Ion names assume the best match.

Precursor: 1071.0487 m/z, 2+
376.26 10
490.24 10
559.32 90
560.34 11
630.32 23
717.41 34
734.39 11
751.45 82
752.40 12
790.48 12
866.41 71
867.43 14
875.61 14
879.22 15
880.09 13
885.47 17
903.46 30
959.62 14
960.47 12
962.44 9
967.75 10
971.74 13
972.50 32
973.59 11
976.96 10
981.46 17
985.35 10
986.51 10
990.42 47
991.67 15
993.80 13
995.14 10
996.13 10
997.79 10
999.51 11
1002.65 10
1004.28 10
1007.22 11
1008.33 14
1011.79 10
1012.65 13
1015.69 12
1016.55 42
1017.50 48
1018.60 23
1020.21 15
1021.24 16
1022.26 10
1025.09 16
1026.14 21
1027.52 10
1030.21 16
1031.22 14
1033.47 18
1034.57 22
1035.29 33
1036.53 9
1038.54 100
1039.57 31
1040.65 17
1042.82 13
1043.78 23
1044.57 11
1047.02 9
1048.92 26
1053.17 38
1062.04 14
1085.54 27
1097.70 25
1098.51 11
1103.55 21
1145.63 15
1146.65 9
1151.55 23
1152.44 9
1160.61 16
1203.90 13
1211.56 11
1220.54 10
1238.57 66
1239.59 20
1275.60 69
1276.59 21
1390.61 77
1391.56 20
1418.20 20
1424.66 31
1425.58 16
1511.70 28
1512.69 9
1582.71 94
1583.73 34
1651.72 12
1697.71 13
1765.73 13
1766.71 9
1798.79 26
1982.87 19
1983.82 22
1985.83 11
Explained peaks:
* 376.26 = y1
* 490.24 = y2
* 751.45 = y4
* 866.41 = y5
* 981.46 = y6
* 1038.54 = y7
* 1151.55 = y8
* 1238.57 = y9
* 1424.66 = y10
* 1511.70 = y11
* 1582.71 = y12
* 1697.71 = y13
* 1798.79 = y14
* 559.32 = b3
* 630.32 = b4
* 717.41 = b5
* 903.46 = b6
* 990.42 = b7
* 1103.55 = b8
* 1160.61 = b9
* 1275.60 = b10
* 1390.61 = b11
* 1651.72 = b13
* 1765.73 = b14
* 734.39 = y4-NH3
* 1220.54 = y9-H2O
* 885.47 = b6-H2O
* 972.50 = b7-H2O
* 1085.54 = b8-H2O
* 962.44 = a7
* 1062.04 = prec-H2O 2+
* 560.34 = b3 isotope
* 752.40 = y4 isotope
* 867.43 = y5 isotope
* 973.59 = b7-H2O isotope
* 1039.57 = y7 isotope
* 1152.44 = y8 isotope
* 1239.59 = y9 isotope
* 1276.59 = b10 isotope
* 1391.56 = b11 isotope
* 1425.58 = y10 isotope
* 1512.69 = y11 isotope
* 1583.73 = y12 isotope
* 1766.71 = b14 isotope
Candidates, best first:
#1 (+229.16)-LTDASWSIGDDNFNK(+229.16) (almost certain, 99%)
Molecular formula: C89[13C]8H147N21[15N]2O31; Calculated mass: 2140.0842 Da; Precursor error: -0.7 ppm; Matched intensity: 60%; Species: Mus musculus; Cleavage: one end was not made by the enzyme; Order taken from the database: N12-F13

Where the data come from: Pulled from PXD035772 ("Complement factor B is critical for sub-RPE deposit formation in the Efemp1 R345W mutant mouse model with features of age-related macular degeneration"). The sample originates from Mus musculus. Proteins were cut into peptides with trypsin. MS2 spectra: CID, acquired on Orbitrap Fusion Lumos. The fragment scans are low resolution (about ±0.5 m/z).